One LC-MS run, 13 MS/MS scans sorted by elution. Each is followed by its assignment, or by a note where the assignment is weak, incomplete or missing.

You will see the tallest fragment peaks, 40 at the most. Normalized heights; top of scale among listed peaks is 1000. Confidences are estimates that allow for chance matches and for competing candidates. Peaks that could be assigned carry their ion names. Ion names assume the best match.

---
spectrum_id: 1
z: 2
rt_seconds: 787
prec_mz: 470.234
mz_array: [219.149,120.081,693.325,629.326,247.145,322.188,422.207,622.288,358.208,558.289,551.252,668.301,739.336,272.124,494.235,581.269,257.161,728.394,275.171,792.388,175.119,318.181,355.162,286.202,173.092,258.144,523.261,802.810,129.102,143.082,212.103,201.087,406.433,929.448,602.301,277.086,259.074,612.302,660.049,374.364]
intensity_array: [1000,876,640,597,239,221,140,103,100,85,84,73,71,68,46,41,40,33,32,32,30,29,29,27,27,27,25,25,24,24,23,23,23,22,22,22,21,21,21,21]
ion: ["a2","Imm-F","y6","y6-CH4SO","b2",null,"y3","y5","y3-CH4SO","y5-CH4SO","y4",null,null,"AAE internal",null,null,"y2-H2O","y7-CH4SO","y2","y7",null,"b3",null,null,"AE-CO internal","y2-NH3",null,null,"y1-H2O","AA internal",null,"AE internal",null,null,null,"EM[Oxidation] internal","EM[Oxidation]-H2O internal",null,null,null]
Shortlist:
- FVAAEM[Oxidation]QK	0.99

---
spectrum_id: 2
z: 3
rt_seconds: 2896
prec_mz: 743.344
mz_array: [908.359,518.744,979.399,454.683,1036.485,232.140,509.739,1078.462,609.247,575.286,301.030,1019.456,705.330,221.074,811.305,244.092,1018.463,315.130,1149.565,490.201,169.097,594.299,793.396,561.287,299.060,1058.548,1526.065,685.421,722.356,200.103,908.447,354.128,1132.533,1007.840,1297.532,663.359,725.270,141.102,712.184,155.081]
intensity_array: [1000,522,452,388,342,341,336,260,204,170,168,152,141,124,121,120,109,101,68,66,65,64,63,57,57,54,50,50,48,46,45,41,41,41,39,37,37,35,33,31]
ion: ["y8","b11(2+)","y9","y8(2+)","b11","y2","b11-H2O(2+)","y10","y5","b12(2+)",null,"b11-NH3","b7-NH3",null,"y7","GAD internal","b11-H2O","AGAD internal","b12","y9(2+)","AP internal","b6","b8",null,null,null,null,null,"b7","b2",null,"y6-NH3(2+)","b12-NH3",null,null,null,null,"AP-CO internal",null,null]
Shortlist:
- QAVSHAQAGADIVAPSDMMDGR at M+1	0.99

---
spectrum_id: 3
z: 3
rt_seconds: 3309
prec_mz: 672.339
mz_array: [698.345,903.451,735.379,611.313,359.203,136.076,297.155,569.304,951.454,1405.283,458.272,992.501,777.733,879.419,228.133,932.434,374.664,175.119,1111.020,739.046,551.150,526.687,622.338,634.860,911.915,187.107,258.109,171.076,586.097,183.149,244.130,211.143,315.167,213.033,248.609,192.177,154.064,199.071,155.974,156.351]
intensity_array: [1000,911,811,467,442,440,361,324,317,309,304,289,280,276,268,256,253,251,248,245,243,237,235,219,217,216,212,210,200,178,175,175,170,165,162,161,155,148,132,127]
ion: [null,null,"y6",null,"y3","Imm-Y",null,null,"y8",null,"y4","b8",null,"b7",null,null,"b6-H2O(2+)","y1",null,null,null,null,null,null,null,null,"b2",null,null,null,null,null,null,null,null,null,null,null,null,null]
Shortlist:
- QEEHIELIASENYVSPR at M+1	0.99

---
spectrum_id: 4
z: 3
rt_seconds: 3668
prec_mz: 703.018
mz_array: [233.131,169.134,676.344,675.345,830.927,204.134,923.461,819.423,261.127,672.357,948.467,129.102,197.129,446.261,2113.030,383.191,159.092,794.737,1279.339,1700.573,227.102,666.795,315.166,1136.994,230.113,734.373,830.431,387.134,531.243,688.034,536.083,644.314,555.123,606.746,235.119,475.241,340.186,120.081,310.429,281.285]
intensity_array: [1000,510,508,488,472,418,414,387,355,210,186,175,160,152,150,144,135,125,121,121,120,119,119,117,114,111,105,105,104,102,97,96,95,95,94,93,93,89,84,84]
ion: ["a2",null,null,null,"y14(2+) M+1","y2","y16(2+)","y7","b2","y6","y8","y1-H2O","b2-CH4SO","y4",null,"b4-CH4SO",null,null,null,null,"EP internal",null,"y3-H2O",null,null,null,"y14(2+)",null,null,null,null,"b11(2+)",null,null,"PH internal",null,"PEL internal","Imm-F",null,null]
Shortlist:
- M[Oxidation]LGEPHNLLHEFPELEGK at M+1	0.90

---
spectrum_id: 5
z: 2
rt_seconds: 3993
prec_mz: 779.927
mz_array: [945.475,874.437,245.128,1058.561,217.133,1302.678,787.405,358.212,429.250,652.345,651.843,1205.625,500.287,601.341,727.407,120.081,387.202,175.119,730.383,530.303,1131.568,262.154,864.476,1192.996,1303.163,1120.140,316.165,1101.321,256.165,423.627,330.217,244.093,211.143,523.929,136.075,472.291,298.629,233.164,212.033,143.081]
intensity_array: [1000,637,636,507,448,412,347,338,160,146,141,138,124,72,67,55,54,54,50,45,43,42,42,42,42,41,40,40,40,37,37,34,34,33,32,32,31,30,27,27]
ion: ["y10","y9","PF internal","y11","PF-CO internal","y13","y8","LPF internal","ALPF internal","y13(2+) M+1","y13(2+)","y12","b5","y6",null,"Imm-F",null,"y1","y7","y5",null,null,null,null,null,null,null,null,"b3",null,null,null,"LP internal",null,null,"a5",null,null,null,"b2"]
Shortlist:
- AALPFIASGEANAAVR at M+1	0.99

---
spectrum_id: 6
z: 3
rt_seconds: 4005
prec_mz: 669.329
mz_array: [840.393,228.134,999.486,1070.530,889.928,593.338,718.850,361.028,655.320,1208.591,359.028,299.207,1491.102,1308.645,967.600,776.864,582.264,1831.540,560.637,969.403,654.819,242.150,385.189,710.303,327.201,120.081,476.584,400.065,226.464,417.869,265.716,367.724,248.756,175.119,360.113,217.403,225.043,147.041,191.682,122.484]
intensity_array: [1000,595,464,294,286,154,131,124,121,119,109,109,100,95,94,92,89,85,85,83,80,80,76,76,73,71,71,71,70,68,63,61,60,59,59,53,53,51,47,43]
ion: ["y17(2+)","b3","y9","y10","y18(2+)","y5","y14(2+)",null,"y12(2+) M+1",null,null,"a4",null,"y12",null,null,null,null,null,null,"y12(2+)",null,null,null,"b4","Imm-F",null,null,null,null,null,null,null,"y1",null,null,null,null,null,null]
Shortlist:
- GGLVGADGATHAGSFDLSFAR	0.90

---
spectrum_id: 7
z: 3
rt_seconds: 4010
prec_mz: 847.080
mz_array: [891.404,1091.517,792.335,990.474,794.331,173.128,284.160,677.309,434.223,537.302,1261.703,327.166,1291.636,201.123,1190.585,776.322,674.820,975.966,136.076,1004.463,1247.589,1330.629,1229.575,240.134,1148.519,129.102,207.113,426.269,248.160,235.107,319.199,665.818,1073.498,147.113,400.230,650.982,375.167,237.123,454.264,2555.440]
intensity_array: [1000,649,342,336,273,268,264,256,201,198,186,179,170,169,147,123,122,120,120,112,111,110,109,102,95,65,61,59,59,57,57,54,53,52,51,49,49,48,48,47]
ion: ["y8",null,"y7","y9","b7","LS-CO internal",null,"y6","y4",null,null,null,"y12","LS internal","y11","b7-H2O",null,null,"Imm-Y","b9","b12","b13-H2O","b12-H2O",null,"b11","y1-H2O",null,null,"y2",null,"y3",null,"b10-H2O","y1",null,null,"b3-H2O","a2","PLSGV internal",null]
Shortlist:
- YTQGTDQPLSGVTVTVVDNEDATK at M+1	0.99

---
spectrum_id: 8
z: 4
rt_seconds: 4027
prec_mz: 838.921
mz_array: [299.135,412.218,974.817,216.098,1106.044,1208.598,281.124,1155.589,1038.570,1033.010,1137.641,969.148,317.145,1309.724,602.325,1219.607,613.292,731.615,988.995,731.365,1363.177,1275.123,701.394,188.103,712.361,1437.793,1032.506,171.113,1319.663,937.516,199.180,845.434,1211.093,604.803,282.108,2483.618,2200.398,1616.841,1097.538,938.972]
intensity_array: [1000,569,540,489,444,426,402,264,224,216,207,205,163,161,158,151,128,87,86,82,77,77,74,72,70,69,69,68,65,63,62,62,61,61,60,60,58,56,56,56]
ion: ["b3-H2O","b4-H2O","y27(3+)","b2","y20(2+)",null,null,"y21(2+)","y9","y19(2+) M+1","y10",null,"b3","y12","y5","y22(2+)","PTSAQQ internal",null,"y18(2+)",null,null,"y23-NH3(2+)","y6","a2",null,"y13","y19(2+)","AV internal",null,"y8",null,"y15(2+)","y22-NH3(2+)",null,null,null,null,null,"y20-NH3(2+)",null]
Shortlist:
- NTTIPTSAQQVFSTADDHQTAVTVHVLQGER at M+1	0.98

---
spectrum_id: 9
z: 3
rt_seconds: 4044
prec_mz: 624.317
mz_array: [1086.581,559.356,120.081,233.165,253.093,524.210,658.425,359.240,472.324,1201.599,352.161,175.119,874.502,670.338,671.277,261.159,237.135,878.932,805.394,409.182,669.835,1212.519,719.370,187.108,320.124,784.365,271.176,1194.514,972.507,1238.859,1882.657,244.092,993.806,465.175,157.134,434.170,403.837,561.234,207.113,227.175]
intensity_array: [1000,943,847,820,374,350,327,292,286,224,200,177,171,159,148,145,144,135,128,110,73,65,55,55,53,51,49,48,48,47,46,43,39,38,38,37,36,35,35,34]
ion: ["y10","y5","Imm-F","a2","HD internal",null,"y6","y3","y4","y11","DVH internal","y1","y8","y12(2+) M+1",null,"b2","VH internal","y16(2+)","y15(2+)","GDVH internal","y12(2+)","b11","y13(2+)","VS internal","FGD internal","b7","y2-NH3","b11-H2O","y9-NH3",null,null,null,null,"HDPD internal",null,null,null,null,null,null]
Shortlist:
- LFGDVHDPDSEVSIAIR at M+1	0.99

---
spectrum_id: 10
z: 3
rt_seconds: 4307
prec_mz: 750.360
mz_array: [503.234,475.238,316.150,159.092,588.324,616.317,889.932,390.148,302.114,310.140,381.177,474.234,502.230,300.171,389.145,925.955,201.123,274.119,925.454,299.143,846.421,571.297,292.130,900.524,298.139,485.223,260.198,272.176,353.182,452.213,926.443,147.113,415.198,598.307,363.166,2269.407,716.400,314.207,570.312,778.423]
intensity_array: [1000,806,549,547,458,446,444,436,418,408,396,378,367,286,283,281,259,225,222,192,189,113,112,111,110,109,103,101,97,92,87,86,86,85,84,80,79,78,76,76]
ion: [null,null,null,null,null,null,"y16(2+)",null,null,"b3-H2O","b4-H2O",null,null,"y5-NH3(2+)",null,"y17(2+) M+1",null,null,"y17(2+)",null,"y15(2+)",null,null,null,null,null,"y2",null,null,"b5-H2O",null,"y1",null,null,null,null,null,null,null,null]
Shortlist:
- EPTAASAESGDMTDRIDQLLK at M+1	0.90

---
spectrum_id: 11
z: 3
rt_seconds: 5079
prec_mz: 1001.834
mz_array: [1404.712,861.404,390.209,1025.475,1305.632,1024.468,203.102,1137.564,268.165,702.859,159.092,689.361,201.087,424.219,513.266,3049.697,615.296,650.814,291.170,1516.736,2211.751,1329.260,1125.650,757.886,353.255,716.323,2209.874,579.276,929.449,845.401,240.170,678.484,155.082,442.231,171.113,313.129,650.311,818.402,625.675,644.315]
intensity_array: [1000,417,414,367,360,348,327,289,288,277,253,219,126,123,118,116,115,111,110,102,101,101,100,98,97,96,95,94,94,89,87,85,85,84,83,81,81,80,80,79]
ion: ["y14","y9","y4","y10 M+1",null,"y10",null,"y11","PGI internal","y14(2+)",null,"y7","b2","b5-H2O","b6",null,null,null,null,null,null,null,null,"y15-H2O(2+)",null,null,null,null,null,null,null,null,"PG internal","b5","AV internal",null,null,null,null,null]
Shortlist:
- EAVAAASGSQVADAAAVQPGIIYGDLADGSAR at M+2	0.75
- EAVAAASGSQVADAAAVQ[Deamidated]PGIIYGDLADGSAR at M+1	0.15

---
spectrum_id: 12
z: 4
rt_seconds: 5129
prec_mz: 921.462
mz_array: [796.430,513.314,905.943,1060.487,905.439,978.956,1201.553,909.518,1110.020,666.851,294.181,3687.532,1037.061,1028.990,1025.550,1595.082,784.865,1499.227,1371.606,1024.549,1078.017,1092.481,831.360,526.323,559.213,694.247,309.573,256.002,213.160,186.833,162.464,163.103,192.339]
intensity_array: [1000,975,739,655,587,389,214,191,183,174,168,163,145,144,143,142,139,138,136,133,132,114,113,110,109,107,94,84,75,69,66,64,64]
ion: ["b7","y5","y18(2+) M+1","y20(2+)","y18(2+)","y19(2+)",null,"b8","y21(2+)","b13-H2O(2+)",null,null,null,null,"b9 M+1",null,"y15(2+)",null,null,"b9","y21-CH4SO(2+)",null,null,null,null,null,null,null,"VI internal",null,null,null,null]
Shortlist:
- TTPHLFVIDPAGTLVYM[Oxidation]GAIDDRPSSDPADIPGAR at M+1	0.90

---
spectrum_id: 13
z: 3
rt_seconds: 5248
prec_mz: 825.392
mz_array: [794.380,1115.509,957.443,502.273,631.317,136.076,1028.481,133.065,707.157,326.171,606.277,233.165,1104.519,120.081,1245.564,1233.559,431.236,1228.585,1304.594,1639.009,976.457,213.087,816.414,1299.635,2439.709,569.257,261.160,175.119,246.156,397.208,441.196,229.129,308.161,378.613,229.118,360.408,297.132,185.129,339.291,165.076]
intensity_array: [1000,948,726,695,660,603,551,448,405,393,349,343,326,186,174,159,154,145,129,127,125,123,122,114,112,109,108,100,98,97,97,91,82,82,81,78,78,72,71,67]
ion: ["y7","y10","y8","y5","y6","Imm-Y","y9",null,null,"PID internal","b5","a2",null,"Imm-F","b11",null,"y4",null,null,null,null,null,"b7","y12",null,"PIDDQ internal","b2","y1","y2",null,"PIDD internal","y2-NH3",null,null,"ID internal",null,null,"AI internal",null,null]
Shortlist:
- FLTDEPIDDQAISAYYEANAAR at M+1	0.99

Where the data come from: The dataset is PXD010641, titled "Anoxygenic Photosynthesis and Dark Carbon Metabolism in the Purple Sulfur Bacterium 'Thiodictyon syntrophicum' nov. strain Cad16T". Species sampled: Candidatus Thiodictyon syntrophicum str. Cad16. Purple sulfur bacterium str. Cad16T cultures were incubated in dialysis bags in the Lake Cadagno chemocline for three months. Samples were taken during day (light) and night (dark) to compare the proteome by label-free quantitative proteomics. Experimental condition: strain: Cad16T; genome: GCA_002813775.1; material: cells from in situ dialysis bag culture; medium: autotrophic Pfennig's medium II; setting: Lake Cadagno chemocline, in situ. For digestion, trypsin was used. The spectra come from Q Exactive, and fragmentation was by HCD.